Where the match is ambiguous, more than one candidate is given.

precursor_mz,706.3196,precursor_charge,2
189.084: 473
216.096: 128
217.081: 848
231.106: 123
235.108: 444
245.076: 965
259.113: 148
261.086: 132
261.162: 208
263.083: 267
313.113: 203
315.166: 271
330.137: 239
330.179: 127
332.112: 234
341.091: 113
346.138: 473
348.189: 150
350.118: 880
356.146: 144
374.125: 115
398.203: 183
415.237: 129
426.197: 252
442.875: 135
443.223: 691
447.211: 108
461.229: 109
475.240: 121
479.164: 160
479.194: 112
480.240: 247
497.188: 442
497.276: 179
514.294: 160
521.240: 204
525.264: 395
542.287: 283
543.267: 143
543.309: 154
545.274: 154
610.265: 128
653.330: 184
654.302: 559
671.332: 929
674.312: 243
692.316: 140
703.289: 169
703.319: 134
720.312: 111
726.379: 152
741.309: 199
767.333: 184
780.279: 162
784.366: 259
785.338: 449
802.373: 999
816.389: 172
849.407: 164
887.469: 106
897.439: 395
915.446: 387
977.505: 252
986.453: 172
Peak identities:
y2: 263.08
y3: 350.12
y4: 497.19
y5: 610.27
y6: 741.31
b2: 216.10
b3: 330.14
b4: 443.22
b5: 542.29
b6: 671.33
b7: 802.37
b8: 915.45
y2-H2O: 245.08
y3-H2O: 332.11
y4-H2O: 479.16
b3-NH3: 313.11
b4-NH3: 426.20
b5-NH3: 525.26
b6-H2O: 653.33
b6-NH3: 654.30
b7-H2O: 784.37
b7-NH3: 785.34
b8-H2O: 897.44
a5: 514.29
internal SE-CO: 189.08
internal SE: 217.08
internal FS: 235.11
internal EM: 261.09
internal SNL: 315.17
internal IFS-H2O: 330.18
internal IFS: 348.19
internal EMIF: 521.24
Candidate: QSNLVEMIFSED, probability 99%
Modifications: none; Chemical formula: C60H94N14O23S; Calculated mass: 1410.6337 Da; Mass error: -6.4 ppm; Explained intensity: 70%; Source protein: Thioredoxin domain-containing protein 17 (Txndc17, B0K010); Residues: 112-123; Species: Rattus norvegicus; Order taken from the database: Q1-S2, E11-D12

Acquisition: The origin of the sample is Rattus norvegicus. Digestion was done with trypsin. The spectra were recorded on impact II.